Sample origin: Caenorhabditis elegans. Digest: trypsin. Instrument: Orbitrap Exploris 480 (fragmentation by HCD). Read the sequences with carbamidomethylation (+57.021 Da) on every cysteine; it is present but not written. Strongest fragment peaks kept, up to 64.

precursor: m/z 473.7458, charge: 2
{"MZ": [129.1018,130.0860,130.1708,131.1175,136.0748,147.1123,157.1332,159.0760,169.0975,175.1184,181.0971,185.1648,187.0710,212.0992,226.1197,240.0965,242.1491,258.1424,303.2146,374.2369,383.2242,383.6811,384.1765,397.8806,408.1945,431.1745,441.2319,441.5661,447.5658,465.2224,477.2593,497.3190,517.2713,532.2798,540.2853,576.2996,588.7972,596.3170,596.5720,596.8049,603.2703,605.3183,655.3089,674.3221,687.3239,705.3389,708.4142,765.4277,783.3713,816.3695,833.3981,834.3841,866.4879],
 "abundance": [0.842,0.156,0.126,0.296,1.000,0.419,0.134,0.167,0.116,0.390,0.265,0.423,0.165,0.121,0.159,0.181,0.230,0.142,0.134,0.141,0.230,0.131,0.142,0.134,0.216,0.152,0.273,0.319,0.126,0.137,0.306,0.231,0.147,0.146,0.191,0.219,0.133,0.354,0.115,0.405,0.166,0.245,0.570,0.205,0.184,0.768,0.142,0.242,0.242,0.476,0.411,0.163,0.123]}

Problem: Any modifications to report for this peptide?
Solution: No reportable modification.

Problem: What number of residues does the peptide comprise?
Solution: Residue count: 8.

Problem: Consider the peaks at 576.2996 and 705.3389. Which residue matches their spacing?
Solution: For a gap of 129.0393, the match is glutamate (E), with residue mass 129.0426.

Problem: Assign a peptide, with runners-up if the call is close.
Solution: IQESDVQK 98%

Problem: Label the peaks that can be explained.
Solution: y_1-H2O (129.10), y_1-NH3 (130.09), y_1 (147.11), b_2 (242.15), y_2-NH3 (258.14), y_3 (374.24), y_7-H2O++ (408.19), int(ESDV) (431.17), y_5 (576.30), y_6-H2O (687.32), y_6 (705.34), y_7-NH3 (816.37), y_7 (833.40)

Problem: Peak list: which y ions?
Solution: y1, y3, y5, y6 and y7.

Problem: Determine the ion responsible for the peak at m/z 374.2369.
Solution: Ion: y_3. m/z: 374.2369. Corresponds to the last 3 residues (VQK), charge 1+.